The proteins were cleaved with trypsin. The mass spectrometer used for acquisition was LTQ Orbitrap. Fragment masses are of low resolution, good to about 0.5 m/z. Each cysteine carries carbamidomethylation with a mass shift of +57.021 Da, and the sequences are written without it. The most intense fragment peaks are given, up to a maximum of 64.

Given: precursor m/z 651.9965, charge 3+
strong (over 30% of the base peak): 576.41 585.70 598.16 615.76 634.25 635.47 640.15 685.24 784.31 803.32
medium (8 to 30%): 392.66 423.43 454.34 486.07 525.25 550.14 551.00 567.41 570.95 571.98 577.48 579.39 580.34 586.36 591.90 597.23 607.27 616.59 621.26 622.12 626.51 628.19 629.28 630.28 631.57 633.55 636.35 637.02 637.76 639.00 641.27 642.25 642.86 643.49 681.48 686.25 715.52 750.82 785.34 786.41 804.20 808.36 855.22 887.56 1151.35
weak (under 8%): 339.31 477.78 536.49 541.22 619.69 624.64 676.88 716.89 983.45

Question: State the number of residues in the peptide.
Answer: Number of residues: 18.

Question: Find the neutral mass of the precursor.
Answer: Computed: 1952.968 Da. Method: (m/z − 1.00728) × 3.

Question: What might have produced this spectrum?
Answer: QHQQAPLPAQAVCADGTR[Label:13C(6)]
Chance of being right: 99%

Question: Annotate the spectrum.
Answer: y3 339.31; y7(2+) 392.66; y4 454.34; b9(2+) 486.07; y5 525.25; b10-H2O(2+) 541.22; b10(2+) 550.14; y11(2+) 576.41; b11(2+) 585.70; b12-H2O(2+) 626.51; b12(2+) 635.47; y13(2+) 681.48; y6 685.24; y6 iso1 686.25; b13(2+) 715.52; y14(2+) 716.89; b14(2+) 750.82; y7 784.31; b7-NH3 786.41; b7 803.32; b7 iso1 804.20; b15(2+) 808.36; y8 855.22; b17(2+) 887.56; y9 983.45; y11 1151.35

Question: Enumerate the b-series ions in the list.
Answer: b7, b9, b10, b11, b12, b13, b14, b15 and b17.

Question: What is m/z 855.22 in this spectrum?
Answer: m/z 855.22 = y8; the last 8 residues (AVCADGTR), charge 1+.